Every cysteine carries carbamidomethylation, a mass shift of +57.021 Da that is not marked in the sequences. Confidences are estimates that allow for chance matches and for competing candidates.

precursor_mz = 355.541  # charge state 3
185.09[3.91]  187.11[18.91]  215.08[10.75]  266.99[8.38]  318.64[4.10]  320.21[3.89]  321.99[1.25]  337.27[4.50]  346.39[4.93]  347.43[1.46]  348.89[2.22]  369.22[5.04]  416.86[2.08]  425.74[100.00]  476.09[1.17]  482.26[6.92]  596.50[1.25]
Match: TLITHLSNR[+10.0083]
ID confidence: 0.99
Elemental formula: C39[13C]6H79N11[15N]4O14
Cleavages seen: 3 of 8
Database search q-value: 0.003
Source protein: Ribonuclease Z (rnz, A6QH51)
Location: 265-273
Order not shown by the fragments: T1-L2, I3-T4, H5-N8
Annotation: {"y(1)": 185.09, "a(2)": 187.11, "b(2) or b(4)(2+)": 215.08, "y(5)(2+)": 318.64, "y(7)-H2O(2+)": 416.86, "y(7)(2+)": 425.74}

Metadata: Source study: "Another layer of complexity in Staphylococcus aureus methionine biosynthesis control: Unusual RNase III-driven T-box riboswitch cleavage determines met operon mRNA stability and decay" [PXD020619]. The biological source of the sample is Staphylococcus aureus subsp. aureus str. Newman. enzyme=trypsin. Fragment masses are of low resolution, good to about 0.5 m/z.